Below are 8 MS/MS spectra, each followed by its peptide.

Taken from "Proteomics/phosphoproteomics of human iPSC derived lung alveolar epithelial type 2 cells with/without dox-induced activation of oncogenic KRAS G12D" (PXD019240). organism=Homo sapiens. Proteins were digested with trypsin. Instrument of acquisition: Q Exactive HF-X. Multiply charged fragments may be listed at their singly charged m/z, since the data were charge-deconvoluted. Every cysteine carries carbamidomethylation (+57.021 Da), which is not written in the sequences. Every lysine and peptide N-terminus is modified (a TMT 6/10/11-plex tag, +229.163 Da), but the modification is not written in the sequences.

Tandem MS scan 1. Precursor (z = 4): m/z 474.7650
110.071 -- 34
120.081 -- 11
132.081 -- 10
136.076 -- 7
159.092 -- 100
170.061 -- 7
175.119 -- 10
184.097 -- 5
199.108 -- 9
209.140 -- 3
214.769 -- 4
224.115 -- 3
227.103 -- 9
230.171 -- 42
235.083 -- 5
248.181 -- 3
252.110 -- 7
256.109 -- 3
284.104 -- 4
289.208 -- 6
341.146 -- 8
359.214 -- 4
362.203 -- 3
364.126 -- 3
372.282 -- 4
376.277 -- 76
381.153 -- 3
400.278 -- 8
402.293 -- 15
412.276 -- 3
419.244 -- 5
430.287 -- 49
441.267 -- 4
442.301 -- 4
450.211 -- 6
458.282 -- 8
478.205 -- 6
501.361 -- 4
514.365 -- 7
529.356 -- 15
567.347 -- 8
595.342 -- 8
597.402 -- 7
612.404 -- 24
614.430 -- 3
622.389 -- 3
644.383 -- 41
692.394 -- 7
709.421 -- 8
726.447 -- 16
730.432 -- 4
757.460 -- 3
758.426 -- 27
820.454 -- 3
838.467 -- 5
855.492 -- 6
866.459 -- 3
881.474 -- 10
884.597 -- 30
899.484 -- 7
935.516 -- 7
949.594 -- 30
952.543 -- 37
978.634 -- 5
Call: SIVDNWPENHVK
Certainty: firm
Ions assigned:
y1 376.277
y3 612.404
y4 726.447
y5 855.492
y6 952.543
b2 430.287
b3 529.356
b4 644.383
b5 758.426
y4-NH3 709.421
y5-NH3 838.467
y5-H2O 2+ 419.244
y6-NH3 935.516
b2-H2O 412.276
a1 289.208
a2 402.293
a3 501.361
a5 730.432
int PE-CO 199.108
int NH-CO 224.115
int PE 227.103
int NH 252.110
int PEN 341.146
int ENH 381.153
int PENH 478.205
H immonium 110.071
W immonium 159.092
tag ion 230.171

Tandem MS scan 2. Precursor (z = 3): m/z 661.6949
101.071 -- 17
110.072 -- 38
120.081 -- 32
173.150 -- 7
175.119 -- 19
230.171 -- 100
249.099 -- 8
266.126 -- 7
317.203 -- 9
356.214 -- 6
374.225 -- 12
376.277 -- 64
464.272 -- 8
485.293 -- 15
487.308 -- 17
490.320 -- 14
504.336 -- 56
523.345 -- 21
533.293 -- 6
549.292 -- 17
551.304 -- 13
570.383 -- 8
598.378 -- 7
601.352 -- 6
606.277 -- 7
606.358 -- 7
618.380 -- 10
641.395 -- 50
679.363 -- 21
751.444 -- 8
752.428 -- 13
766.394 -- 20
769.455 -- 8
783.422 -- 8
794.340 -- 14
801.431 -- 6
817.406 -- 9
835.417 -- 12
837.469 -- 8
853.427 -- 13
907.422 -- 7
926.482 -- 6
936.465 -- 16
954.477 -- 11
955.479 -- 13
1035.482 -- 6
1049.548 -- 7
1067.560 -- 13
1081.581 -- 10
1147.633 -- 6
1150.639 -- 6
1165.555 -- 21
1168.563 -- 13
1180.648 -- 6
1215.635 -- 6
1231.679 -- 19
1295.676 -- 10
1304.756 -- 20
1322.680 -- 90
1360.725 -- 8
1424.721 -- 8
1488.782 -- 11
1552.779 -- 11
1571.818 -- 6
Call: SFSQSSTLFQHQK
Certainty: firm
Ions assigned:
y1 376.277
y2 504.336
y3 641.395
y4 769.455
b1 317.203
b2 464.272
b3 551.304
b4 679.363
b5 766.394
b6 853.427
b7 954.477
b8 1067.560
y2-NH3 487.308
y4-H2O 751.444
y4-NH3 752.428
b3-H2O 533.293
b6-H2O 835.417
b7-H2O 936.465
b8-H2O 1049.548
a7 926.482
int QH 266.126
Q immonium 101.071
H immonium 110.072
F immonium 120.081
tag ion 230.171
b7 isotope 955.479

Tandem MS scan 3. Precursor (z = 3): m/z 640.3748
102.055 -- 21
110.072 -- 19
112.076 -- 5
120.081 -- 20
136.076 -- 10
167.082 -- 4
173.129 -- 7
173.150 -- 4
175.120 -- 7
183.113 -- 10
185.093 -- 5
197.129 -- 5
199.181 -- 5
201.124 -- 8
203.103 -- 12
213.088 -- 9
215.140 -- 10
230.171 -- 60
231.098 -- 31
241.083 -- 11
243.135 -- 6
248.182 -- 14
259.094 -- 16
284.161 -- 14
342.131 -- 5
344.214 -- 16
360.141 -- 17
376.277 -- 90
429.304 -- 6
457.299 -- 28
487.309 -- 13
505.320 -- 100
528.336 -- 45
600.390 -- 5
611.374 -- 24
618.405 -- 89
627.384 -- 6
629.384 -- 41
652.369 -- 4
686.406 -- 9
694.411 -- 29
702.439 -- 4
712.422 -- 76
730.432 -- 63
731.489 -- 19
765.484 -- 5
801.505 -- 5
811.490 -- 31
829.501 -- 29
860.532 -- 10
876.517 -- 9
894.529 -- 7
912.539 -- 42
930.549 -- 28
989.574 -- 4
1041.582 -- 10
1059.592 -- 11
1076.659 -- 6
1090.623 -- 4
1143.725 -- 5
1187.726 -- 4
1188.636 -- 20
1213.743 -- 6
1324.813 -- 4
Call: NLATTVTEEILEK
Certainty: firm
Ions assigned:
y1 376.277
y2 505.320
y3 618.405
y4 731.489
y5 860.532
y6 989.574
y7 1090.623
b1 344.214
b2 457.299
b3 528.336
b4 629.384
b5 730.432
b6 829.501
b7 930.549
b8 1059.592
b9 1188.636
y2-H2O 487.309
y3-H2O 600.390
b4-H2O 611.374
b5-H2O 712.422
b6-H2O 811.490
b7-H2O 912.539
b8-H2O 1041.582
a2 429.304
a5 702.439
a6 801.505
int TV-CO 173.129
int TV-H2O 183.113
int TT-H2O 185.093
int TV 201.124
int TT 203.103
int TE-H2O 213.088
int EI-CO 215.140
int TE 231.098
int EE-H2O 241.083
int EI 243.135
int EE 259.094
int TEE-H2O 342.131
int TEE 360.141
E immonium 102.055
tag ion 230.171

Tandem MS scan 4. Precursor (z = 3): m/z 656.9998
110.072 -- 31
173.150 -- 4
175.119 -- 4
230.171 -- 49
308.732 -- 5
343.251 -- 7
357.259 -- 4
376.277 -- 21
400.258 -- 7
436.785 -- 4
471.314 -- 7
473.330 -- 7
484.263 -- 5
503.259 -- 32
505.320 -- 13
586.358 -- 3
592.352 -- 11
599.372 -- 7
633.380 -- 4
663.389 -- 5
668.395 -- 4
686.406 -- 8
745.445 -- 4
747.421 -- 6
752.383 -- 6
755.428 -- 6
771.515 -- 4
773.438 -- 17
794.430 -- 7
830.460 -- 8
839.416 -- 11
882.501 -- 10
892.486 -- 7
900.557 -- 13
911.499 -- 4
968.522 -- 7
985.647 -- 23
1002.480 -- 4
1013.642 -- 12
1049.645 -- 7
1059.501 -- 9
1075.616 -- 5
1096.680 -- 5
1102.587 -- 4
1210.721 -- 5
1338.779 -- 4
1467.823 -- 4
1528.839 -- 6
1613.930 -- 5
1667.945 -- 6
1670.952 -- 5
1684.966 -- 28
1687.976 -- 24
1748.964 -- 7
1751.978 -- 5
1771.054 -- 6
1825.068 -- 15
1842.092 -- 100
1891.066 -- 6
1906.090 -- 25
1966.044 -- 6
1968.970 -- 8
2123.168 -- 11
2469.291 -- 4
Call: LQQSSHGYSCSEK
Certainty: firm
Ions assigned:
y1 376.277
y2 505.320
y3 592.352
y4 752.383
y5 839.416
y6 1002.480
y7 1059.501
b2 471.314
b3 599.372
b4 686.406
b5 773.438
b7 2+ 484.263
b4-H2O 668.395
b5-H2O 755.428
b6-H2O 892.486
a5 745.445
H immonium 110.072
tag ion 230.171

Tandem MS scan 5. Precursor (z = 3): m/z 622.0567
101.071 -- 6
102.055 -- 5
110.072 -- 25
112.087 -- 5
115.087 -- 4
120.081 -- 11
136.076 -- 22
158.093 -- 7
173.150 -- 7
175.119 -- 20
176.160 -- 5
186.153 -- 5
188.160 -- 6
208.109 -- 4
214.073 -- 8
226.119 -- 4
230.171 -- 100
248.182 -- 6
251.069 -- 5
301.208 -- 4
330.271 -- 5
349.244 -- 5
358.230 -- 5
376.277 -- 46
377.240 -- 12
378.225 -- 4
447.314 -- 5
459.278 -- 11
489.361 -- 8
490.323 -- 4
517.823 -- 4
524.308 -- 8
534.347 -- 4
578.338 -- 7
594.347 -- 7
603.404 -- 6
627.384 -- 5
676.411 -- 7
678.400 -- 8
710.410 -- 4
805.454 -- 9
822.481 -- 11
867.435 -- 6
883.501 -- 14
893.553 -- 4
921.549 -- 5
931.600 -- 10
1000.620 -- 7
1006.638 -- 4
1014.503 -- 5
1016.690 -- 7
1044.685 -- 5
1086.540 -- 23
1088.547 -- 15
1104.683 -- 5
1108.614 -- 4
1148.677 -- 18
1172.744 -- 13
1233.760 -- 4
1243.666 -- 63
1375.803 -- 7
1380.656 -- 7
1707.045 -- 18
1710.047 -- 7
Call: GIRHEVININLK
Certainty: firm
Ions assigned:
y1 376.277
y2 489.361
y3 603.404
b5 822.481
b6 921.549
b7 2+ 517.823
b8 1148.677
b10 1375.803
b4-NH3 676.411
b5-NH3 805.454
a6 893.553
E immonium 102.055
H immonium 110.072
R-NH3 immonium 112.087
tag ion 230.171

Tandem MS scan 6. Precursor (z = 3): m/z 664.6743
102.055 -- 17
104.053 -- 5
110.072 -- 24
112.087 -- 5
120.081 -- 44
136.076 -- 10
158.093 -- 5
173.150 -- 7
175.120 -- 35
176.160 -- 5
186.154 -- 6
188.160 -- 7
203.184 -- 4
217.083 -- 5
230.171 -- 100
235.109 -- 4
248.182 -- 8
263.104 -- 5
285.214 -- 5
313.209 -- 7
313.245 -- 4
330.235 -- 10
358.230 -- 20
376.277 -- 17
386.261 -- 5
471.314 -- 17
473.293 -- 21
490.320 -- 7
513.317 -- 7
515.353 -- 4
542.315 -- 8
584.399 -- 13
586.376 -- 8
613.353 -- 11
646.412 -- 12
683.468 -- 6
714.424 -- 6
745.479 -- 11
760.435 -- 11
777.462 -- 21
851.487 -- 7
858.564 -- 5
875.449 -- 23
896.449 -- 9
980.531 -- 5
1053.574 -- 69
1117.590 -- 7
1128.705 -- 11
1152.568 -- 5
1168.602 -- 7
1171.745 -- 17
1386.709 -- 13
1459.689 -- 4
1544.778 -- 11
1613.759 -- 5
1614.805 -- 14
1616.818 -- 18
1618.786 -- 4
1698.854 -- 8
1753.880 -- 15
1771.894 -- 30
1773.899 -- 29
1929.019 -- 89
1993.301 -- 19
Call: M(ox)AGTAFDFENMKR
Certainty: firm
Ions assigned:
y1 175.120
y4 777.462
y6 1053.574
y7 1168.602
y9 1386.709
y11 1544.778
y1-NH3 158.093
y2-NH3 515.353
y4-NH3 760.435
b4-CH4SO 542.315
b5-CH4SO 613.353
b7-CH4SO 875.449
E immonium 102.055
M immonium 104.053
R-NH3 immonium 112.087
F immonium 120.081
tag ion 230.171

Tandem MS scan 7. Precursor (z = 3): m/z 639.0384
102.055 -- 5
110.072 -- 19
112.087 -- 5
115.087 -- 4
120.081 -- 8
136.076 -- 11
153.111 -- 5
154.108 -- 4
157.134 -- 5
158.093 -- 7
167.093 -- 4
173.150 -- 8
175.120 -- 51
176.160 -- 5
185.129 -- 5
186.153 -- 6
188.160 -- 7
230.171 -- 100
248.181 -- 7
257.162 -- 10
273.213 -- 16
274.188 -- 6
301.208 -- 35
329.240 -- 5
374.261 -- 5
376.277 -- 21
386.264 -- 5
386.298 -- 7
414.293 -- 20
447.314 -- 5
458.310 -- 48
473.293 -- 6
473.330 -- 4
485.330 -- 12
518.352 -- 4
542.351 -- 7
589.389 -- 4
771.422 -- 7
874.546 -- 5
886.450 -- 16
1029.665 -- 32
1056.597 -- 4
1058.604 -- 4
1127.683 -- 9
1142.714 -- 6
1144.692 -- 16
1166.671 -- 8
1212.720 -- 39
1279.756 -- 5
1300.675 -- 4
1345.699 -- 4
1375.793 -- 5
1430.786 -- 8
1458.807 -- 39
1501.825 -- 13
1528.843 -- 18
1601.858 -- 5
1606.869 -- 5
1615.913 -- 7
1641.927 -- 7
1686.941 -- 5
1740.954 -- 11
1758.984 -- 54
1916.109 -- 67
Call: AIAGNDDVKDAIVR
Certainty: firm
Ions assigned:
y1 175.120
y2 274.188
y4 458.310
y7 1029.665
y8 1144.692
y11 1430.786
y12 1501.825
b1 301.208
b2 414.293
b3 485.330
b4 542.351
b6 771.422
b7 886.450
b11 1528.843
b12 1641.927
y1-NH3 158.093
y2-NH3 257.162
a1 273.213
a2 386.298
R-NH3 immonium 112.087
tag ion 230.171

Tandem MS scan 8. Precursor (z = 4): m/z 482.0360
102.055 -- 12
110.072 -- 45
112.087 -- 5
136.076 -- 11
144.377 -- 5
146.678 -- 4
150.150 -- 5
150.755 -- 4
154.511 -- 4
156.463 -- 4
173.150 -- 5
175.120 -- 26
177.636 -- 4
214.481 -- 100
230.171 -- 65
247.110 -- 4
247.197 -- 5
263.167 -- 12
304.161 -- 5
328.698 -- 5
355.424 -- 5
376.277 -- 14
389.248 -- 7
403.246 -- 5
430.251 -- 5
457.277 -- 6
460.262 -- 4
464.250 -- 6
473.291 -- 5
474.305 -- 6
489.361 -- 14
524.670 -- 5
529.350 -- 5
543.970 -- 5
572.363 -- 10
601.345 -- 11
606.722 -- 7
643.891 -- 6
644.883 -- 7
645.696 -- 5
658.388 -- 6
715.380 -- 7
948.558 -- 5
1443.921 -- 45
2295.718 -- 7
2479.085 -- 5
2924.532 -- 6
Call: AEVADEKLHVTVR
Certainty: good
Ions assigned:
y1 175.120
y4 474.305
b2 430.251
b5 715.380
b7 2+ 601.345
y4-NH3 457.277
E immonium 102.055
H immonium 110.072
R-NH3 immonium 112.087
tag ion 230.171